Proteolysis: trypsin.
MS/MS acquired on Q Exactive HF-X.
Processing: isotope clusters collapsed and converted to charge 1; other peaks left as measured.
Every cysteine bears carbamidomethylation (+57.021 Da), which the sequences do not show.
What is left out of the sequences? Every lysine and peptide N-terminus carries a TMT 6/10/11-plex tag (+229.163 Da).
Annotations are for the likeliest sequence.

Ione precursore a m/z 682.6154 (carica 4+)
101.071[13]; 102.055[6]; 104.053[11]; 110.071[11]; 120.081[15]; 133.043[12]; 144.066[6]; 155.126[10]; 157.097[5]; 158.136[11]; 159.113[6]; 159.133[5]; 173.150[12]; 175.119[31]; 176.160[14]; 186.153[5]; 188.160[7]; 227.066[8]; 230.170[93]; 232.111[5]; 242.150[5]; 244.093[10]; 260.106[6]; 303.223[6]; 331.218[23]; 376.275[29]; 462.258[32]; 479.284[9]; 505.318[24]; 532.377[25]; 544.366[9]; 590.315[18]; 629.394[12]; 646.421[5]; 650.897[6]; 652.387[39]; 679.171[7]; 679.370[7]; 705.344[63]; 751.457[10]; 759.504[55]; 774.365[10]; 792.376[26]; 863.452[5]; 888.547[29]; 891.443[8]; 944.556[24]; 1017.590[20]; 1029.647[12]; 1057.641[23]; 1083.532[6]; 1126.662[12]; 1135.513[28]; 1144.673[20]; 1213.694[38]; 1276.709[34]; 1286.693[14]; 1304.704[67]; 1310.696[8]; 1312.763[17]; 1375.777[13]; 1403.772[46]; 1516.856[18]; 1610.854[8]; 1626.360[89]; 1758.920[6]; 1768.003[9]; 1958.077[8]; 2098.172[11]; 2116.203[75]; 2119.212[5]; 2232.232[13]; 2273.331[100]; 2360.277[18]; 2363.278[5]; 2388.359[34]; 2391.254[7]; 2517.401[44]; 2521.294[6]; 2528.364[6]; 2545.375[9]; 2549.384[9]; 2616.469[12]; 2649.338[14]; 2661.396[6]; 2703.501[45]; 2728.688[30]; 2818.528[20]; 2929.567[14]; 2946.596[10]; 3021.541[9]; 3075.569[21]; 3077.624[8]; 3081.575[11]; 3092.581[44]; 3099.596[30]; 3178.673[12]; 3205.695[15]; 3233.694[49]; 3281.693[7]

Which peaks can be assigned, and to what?
y1	376.275
y2	505.318
y3	652.387
y4	751.457
y7	1083.532
b6	944.556
b7	1057.641
b8	1144.673
b9	1304.704
b10	1403.772
b11	1516.856
b8-H2O	1126.662
b9-H2O	1286.693
a7	1029.647
a9	1276.709
a10	1375.777
imm(Q)	101.071
imm(E)	102.055
imm(F)	120.081
imm(C(cam))	133.043
cleaved tag	230.170

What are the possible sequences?
KEGGGGISCVLQDGCVFEK (0.99)

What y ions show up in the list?
y1, y2, y3, y4 and y7.

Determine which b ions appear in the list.
b6, b7, b8, b9, b10 and b11.

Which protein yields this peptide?
Oxygen-dependent coproporphyrinogen-III oxidase, mitochondrial (CPOX, P36551), residues 184 to 202.

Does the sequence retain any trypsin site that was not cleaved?
missed=1; after K1.